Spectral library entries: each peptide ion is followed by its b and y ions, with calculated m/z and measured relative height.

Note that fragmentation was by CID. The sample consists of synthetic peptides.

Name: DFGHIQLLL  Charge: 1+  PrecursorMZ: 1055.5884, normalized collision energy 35
> 320.1241 (1%) <b3>
> 358.2700 (1%) <y3>
> 457.1830 (7%) <b4>
> 486.3286 (1%) <y4>
> 570.2671 (15%) <b5>
> 599.4127 (1%) <y5>
> 698.3256 (17%) <b6>
> 736.4716 (2%) <y6>
> 793.4930 (6%) <y7>
> 811.4097 (54%) <b7>
> 924.4938 (100%) <b8>
> 940.5615 (5%) <y8>

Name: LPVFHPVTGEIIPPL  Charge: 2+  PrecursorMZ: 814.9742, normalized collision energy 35
> 229.1547 (1%) <y2>
> 310.2125 (1%) <b3>
> 326.2074 (47%) <y3>
> 439.2915 (1%) <y4>
> 446.2580 (1%) <b8^2>
> 457.2809 (1%) <b4>
> 539.2900 (1%) <b10^2>
> 552.3755 (1%) <y5>
> 594.3398 (1%) <b5>
> 595.8320 (2%) <b11^2>
> 652.3741 (2%) <b12^2>
> 660.3715 (1%) <y12^2>
> 681.4182 (1%) <y6>
> 691.3926 (1%) <b6>
> 700.9005 (5%) <b13^2>
> 738.4396 (1%) <y7>
> 749.4268 (2%) <b14^2>
> 758.4321 (1%) <y14^2>
> 790.4610 (1%) <b7>
> 839.4873 (1%) <y8>
> 891.5087 (1%) <b8>
> 938.5557 (1%) <y9>
> 948.5302 (1%) <b9>
> 1035.6085 (1%) <y10>
> 1077.5728 (1%) <b10>
> 1172.6674 (1%) <y11>
> 1190.6569 (5%) <b11>
> 1303.7408 (100%) <b12>
> 1319.7358 (1%) <y12>
> 1400.7937 (1%) <b13>
> 1418.8042 (1%) <y13>
> 1497.8464 (1%) <b14>

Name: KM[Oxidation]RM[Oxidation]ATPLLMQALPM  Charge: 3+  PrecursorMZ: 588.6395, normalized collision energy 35
> 247.1111 (15%) <y2>
> 276.1376 (1%) <b2>
> 290.1407 (1%) <b4^2>
> 360.1952 (3%) <y3>
> 376.1831 (1%) <b6^2>
> 431.2323 (1%) <y4>
> 432.2387 (1%) <b3>
> 481.2515 (1%) <b8^2>
> 559.2908 (1%) <y5>
> 579.2742 (4%) <b4>
> 603.3138 (1%) <b10^2>
> 650.3113 (1%) <b5>
> 667.3431 (1%) <b11^2>
> 690.3314 (1%) <y6>
> 702.8616 (2%) <b12^2>
> 751.3589 (10%) <b6>
> 759.4037 (100%) <b13^2>
> 803.4154 (1%) <y7>
> 807.9301 (2%) <b14^2>
> 818.4081 (1%) <y14^2>
> 848.4117 (1%) <b7>
> 916.4995 (1%) <y8>
> 961.4958 (1%) <b8>
> 1013.5522 (1%) <y9>
> 1074.5798 (1%) <b9>
> 1185.6370 (1%) <y11>
> 1205.6204 (1%) <b10>

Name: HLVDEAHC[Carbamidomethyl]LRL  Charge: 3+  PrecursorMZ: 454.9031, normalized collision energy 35
> 132.1019 (2%) <y1>
> 201.1472 (2%) <y3^2>
> 233.1264 (1%) <b4^2>
> 251.1503 (50%) <b2>
> 281.1625 (2%) <y4^2>
> 288.2030 (9%) <y2>
> 333.1663 (3%) <b6^2>
> 349.6920 (77%) <y5^2>
> 350.2187 (77%) <b3>
> 385.2105 (85%) <y6^2>
> 401.2871 (44%) <y3>
> 401.6957 (44%) <b7^2>
> 465.2456 (29%) <b4>
> 481.7111 (8%) <b8^2>
> 507.2453 (22%) <y8^2>
> 538.2531 (4%) <b9^2>
> 556.7795 (100%) <y9^2>
> 561.3177 (87%) <y4>
> 594.2882 (51%) <b5>
> 613.3215 (60%) <y10^2>
> 616.3036 (6%) <b10^2>
> 665.3253 (31%) <b6>
> 698.3766 (21%) <y5>
> 769.4138 (4%) <y6>
> 802.3842 (1%) <b7>
> 898.4564 (1%) <y7>
> 962.4149 (1%) <b8>
> 1013.4833 (3%) <y8>
> 1075.4989 (1%) <b9>
> 1112.5518 (1%) <y9>

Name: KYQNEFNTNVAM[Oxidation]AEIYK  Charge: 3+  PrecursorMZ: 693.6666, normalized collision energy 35
> 212.1337 (1%) <y3^2>
> 292.1656 (3%) <b2>
> 310.1761 (15%) <y2>
> 312.1736 (3%) <y5^2>
> 332.1585 (3%) <b5^2>
> 385.6913 (7%) <y6^2>
> 420.2242 (3%) <b3>
> 421.2098 (12%) <y7^2>
> 423.2602 (12%) <y3>
> 470.7440 (10%) <y8^2>
> 513.2380 (14%) <b8^2>
> 527.7655 (5%) <y9^2>
> 534.2671 (4%) <b4>
> 552.3028 (17%) <y4>
> 570.2595 (10%) <b9^2>
> 578.2894 (10%) <y10^2>
> 619.7936 (99%) <b10^2>
> 623.3399 (13%) <y5>
> 655.3122 (19%) <b11^2>
> 663.3097 (23%) <b5>
> 728.8299 (10%) <b12^2>
> 764.3484 (10%) <b13^2>
> 770.3753 (32%) <y6>
> 773.3663 (6%) <y13^2>
> 810.3781 (5%) <b6>
> 828.8698 (17%) <b14^2>
> 830.3878 (5%) <y14^2>
> 841.4124 (100%) <y7>
> 885.4118 (25%) <b15^2>
> 894.4171 (4%) <y15^2>
> 924.4210 (11%) <b7>
> 940.4808 (19%) <y8>
> 966.9435 (21%) <b16^2>
> 1025.4686 (5%) <b8>
> 1054.5238 (5%) <y9>
> 1139.5116 (1%) <b9>
> 1155.5714 (5%) <y10>
> 1238.5801 (6%) <b10>

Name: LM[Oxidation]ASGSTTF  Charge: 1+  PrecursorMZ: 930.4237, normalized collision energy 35
> 332.1638 (3%) <b3>
> 368.1816 (7%) <y3>
> 419.1959 (12%) <b4>
> 476.2173 (10%) <b5>
> 563.2494 (18%) <b6>
> 599.2672 (19%) <y6>
> 664.2971 (21%) <b7>
> 670.3043 (100%) <y7>
> 765.3447 (28%) <b8>
> 817.3397 (9%) <y8>